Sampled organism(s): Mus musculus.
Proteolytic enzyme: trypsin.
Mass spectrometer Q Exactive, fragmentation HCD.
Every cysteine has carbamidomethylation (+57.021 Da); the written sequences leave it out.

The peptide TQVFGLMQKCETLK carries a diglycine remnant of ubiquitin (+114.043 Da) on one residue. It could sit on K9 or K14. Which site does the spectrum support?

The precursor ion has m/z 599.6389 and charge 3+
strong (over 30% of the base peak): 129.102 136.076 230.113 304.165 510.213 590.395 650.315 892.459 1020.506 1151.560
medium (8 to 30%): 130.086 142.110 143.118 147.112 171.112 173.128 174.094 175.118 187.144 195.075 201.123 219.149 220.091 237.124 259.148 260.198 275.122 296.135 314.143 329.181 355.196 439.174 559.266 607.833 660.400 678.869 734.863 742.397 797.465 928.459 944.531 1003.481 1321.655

The fragment evidence, y_1 at 147.112, y_2 at 260.198 and y_5 at 650.315, agrees with K9 but not with K14. The modification is placed on K9, which gives TQVFGLMQK[+114.0429]CETLK.

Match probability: 99%
Explained peaks:
129.10: y_1-H2O
130.09: y_1-NH3
147.11: y_1
230.11: b_2
260.20: y_2
304.17: VFG internal
329.18: b_3
650.32: y_5
734.86: y_11^2+
892.46: y_6
1003.48: y_7-NH3
1020.51: y_7
1151.56: y_8
1321.66: y_10